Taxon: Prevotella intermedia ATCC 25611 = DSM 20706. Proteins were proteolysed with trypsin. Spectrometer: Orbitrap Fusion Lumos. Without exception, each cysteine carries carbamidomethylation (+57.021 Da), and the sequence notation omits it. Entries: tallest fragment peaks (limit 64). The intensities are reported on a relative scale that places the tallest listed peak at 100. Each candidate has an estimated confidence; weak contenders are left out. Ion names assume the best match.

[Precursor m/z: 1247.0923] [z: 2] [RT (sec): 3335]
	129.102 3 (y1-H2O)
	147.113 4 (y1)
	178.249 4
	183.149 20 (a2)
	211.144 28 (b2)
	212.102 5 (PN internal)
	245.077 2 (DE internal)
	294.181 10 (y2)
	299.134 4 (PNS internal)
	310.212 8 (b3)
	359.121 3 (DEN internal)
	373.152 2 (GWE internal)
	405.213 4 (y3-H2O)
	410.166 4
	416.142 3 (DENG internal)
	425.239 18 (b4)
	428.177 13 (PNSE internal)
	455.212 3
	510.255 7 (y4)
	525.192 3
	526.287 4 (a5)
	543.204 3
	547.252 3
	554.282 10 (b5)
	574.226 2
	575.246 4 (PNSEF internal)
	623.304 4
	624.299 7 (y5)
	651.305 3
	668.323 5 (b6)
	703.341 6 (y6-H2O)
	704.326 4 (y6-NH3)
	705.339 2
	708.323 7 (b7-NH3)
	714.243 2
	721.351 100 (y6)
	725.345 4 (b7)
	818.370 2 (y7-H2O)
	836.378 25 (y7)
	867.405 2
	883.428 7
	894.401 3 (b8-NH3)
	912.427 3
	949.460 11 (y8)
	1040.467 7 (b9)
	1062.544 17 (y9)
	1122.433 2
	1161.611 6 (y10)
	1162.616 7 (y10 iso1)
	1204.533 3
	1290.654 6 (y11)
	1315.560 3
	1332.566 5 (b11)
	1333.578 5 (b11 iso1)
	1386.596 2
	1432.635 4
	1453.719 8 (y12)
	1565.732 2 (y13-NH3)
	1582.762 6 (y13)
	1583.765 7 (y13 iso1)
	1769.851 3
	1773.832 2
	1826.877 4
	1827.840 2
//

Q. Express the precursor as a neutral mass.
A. Multiplying (m/z − 1.00728) by 2 gives a neutral mass of 2492.170 Da.

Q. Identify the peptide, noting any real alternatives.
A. PLVDENGWEYEVLLDPNSEFK
Certainty: secure
Other candidates: none close

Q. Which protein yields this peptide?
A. TlpA family protein disulfide reductase (CTM46_02785, A0A1P8JI97), residues 98 to 118; number of other genes with the same peptide: 2.

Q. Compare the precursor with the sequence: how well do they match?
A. Theoretical m/z 1247.0946; mass error -1.9 ppm.

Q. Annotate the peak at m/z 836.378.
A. Peak m/z 836.378 -> y7: the last 7 residues (DPNSEFK), charge 1+.